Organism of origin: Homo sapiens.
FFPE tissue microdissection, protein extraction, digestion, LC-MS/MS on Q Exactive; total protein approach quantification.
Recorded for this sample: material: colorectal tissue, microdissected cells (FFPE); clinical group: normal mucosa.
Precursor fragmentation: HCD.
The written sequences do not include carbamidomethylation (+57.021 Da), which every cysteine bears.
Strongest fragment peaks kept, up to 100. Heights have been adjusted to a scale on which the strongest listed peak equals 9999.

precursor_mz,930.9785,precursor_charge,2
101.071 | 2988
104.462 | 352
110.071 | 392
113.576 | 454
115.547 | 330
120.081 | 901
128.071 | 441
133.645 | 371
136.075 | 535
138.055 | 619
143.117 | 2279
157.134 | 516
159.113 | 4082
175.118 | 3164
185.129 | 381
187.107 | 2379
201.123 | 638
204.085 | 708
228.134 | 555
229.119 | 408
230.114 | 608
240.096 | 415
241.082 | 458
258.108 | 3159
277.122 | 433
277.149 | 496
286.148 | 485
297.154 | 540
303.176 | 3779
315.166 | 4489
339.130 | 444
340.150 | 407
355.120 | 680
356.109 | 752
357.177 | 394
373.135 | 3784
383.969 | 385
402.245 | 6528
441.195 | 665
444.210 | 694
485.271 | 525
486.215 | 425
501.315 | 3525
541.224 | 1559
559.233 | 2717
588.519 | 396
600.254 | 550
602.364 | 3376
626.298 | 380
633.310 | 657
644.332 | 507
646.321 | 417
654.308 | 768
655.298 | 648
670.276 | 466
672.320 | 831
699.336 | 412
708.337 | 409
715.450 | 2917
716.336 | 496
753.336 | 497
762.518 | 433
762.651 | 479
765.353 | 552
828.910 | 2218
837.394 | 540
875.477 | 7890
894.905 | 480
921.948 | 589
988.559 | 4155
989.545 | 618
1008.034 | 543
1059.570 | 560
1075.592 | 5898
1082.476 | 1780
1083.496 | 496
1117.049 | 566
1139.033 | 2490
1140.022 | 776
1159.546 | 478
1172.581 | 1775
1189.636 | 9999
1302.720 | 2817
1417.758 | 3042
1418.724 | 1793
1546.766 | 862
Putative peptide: SVQEDINSLCLTVVQR (high)
Modifications: only the fixed ones; Formula: C77H133N23O28S; Error: +0.7 ppm; Intensity explained: 71%; Cleavages seen: 14 of 15; Taxon: Homo sapiens; Residues whose order the peaks leave open: S1-V2
Ion assignments:
101.07  imm Q
159.11  a2
175.12  y1
187.11  b2
201.12  internal SL
228.13  internal VQ
229.12  internal DI
230.11  internal QE-CO
240.10  internal QE-H2O
258.11  internal QE
286.15  y2-NH3
297.15  b3-H2O
303.18  y2
315.17  b3
357.18  internal VQE
373.14  internal QED
402.25  y3
444.21  b4
501.32  y4
541.22  b5-H2O
559.23  b5
602.36  y5
654.31  b6-H2O
655.30  b6-NH3
672.32  b6
715.45  y6
875.48  y7
988.56  y8
1075.59  y9
1189.64  y10
1302.72  y11
1417.76  y12